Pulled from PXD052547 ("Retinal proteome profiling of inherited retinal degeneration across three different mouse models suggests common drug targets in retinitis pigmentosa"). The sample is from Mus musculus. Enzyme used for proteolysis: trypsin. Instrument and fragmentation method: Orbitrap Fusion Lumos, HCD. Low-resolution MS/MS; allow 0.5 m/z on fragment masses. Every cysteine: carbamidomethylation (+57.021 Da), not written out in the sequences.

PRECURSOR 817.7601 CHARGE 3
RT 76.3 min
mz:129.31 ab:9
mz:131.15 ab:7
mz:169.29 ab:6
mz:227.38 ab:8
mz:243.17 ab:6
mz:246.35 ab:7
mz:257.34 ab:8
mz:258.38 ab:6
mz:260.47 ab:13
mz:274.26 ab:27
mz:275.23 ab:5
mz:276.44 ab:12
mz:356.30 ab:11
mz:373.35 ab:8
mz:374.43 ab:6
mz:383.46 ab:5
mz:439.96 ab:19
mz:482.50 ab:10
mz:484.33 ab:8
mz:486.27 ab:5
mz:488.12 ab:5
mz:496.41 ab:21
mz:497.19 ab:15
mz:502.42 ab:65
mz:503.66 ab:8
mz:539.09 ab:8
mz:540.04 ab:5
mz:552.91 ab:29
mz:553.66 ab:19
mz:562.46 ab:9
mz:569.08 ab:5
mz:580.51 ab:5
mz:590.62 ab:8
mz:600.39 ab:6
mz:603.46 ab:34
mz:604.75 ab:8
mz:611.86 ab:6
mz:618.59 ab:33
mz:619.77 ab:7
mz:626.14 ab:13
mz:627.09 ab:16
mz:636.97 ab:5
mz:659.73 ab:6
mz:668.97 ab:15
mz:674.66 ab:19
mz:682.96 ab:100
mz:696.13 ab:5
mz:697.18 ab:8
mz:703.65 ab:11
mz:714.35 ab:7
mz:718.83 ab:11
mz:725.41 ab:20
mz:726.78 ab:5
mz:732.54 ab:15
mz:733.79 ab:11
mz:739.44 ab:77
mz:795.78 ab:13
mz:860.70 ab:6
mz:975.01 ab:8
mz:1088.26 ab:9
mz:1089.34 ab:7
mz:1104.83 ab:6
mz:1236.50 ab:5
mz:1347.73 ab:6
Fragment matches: 276.44 is y2; 502.42 is y4; 603.46 is y5; 1347.73 is y11; 674.66 is y11²⁺; 274.26 is b2; 439.96 is b7²⁺; 496.41 is b8²⁺; 1104.83 is b9; 552.91 is b9²⁺; 618.59 is b10²⁺; 682.96 is b11²⁺; 739.44 is b12²⁺; 129.31 is y1-H2O; 484.33 is y4-H2O; 246.35 is a2; 732.54 is y6 or b6-NH3
Likeliest peptide: ICKPLHELIMQ[+0.9840]LLEETPEEK
Assignment confidence: fairly high, 90%
Close rivals: ICKPLHELIMQLLEETPEEK as its M+1 isotope [very low, 5%]
Mods: deamidation on Q11 | Formula: C108H179N25O35S2 | Monoisotopic mass: 2450.2437 Da | Precursor mass error: +6.0 ppm | Cleavages seen: 10 of 19 | Protein: Platelet-activating factor acetylhydrolase IB subunit alpha2 (Pafah1b2, Q61206) | Species: Mus musculus | Neutral mass: 2450.258 Da | Residues whose order the peaks leave open: I1-C2, K3-E7, L13-E15, P17-E18, E19-K20